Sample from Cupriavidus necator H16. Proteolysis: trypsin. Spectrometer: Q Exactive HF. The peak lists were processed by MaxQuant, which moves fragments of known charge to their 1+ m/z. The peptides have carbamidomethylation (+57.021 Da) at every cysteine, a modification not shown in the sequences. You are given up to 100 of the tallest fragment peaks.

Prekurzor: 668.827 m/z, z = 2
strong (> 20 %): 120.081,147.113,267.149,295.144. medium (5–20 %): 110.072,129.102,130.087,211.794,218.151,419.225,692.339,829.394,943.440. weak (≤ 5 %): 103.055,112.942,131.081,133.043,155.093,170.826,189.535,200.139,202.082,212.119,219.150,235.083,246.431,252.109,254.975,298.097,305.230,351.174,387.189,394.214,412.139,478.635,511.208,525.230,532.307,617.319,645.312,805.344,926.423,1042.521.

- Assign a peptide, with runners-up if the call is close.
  {"FFVNHCINSAK": 0.99}

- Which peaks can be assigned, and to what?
  imm. F 120.081 | a2 267.149 | b2 295.144 | y1 147.113 | y1-H2O 129.102 | y1-NH3 130.087 | imm. H 110.072 | y6 692.339 | y8 943.440 | y2 218.151 | y7 829.394 | y4 419.225 | NH internal 252.109 | y9 1042.521 | NHC internal 412.139 | y5 532.307 | HC internal 298.097 | VNHC internal 511.208 | VNH internal 351.174 | NS internal 202.082 | b3 394.214 | y2-H2O 200.139 | a5 617.319 | b6 805.344 | b5 645.312 | y8-NH3 926.423 | imm. C(cam) 133.043

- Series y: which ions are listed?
  y1, y2, y4, y5, y6, y7, y8 and y9.